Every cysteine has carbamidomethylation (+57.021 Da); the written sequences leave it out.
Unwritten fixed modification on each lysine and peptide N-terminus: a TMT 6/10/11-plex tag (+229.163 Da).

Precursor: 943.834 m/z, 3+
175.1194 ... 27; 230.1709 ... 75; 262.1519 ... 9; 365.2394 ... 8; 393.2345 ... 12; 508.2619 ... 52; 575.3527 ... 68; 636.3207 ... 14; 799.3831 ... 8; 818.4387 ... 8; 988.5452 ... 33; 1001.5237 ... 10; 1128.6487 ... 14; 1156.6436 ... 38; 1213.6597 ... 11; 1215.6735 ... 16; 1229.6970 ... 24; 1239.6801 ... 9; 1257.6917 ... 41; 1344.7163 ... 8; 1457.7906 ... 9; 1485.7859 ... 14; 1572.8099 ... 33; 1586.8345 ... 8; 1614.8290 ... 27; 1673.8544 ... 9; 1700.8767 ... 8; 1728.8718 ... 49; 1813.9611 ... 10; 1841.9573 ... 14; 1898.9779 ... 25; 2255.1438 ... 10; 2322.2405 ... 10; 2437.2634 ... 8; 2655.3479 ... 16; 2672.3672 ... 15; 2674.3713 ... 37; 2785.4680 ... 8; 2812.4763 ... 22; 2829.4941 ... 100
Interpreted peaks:
175.1194 y1
230.1709 cleaved tag
262.1519 y2
365.2394 a1
393.2345 b1
508.2619 b2
575.3527 y5
636.3207 b3
799.3831 b4
818.4387 y7
988.5452 y9
1128.6487 a5
1156.6436 b5
1215.6735 y11
1229.6970 a6
1239.6801 b6-H2O
1257.6917 b6
1344.7163 y12
1457.7906 a8
1485.7859 b8
1572.8099 y14
1586.8345 a9
1614.8290 b9
1673.8544 y15
1700.8767 a10
1728.8718 b10
1813.9611 a11
1841.9573 b11
1898.9779 b12
2255.1438 b15
2322.2405 y18
2437.2634 y19
2829.4941 precursor
Best match: YDQYKTPMENIGLQDSLLSR (0.99)
Modifications: only the fixed ones; Chemical formula: C119[13C]8H203N29[15N]2O39S; Monoisotopic mass: 2828.4784 Da; Explained intensity: 87%; Bond coverage: 15 of 19; Source protein: DNA replication licensing factor MCM3 (MCM3, P25205); Protein's organism: Homo sapiens; Order taken from the database: P7-M8, Q14-D15, S16-L18

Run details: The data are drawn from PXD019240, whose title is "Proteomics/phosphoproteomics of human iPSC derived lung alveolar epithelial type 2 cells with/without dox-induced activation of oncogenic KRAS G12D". Sample from Homo sapiens. The sample: strain: iPSC line with NKX2-1 GFP and SFTPC tdTomato reporters; material: iPSC-derived alveolar epithelial type 2 cells; genotype: doxycycline-inducible KRAS G12D in AAVS1; extract: whole proteome; tmt mix: doxycycline vs vehicle. Proteins were subjected to digestion with trypsin. Measured on Q Exactive HF-X. Peaks come from MaxQuant's processed lists, in which most multiply charged fragments are given as 1+.